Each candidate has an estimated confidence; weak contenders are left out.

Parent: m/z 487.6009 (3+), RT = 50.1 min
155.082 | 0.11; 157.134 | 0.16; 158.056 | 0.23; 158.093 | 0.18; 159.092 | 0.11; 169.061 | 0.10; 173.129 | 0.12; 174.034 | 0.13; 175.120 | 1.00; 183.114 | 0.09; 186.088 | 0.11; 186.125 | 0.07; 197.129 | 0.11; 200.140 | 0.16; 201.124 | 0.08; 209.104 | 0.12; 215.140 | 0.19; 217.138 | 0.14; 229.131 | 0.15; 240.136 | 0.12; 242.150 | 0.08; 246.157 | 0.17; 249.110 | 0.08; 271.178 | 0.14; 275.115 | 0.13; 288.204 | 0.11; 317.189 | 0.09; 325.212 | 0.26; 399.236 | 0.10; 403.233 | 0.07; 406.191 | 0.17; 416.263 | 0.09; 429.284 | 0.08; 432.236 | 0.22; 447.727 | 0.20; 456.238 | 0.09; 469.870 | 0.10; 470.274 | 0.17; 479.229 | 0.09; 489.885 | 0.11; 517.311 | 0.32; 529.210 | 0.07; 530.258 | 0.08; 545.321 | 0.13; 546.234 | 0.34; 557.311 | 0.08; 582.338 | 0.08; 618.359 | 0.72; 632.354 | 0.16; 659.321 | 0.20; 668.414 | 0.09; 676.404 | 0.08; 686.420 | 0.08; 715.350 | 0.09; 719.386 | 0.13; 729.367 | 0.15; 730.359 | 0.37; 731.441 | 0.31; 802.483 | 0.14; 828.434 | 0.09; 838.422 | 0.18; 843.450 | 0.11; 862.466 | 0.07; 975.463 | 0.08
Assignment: KEQC[Carbamidomethyl]LALTTQLR
Confidence: 99%
Monoisotopic mass: 1459.7817 Da
Precursor error: -0.6 ppm
Cleavages seen: 8 of 11
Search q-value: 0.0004
Source protein: Photosystem I reaction center subunit II, chloroplastic (psaD, Q39615)
Protein positions: 118-129
Protein's organism: Chlamydomonas reinhardtii
Residues the ladder does not order: K1-C4
Matched peaks:
158.093  y1-NH3
175.120  y1
197.129  internal LT-H2O
215.140  internal LT
240.136  b2-H2O
242.150  internal QL
271.178  y2-NH3
288.204  y2
399.236  y3-NH3
416.263  y3
517.311  y4
529.210  b4-NH3
546.234  b4
618.359  y5
659.321  b5
730.359  b6
731.441  y6
802.483  y7
843.450  b7

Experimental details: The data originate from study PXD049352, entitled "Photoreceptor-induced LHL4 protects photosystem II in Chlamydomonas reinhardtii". The specimen is from Chlamydomonas reinhardtii. Protein digestion was performed with trypsin. The data come from Orbitrap Exploris 480.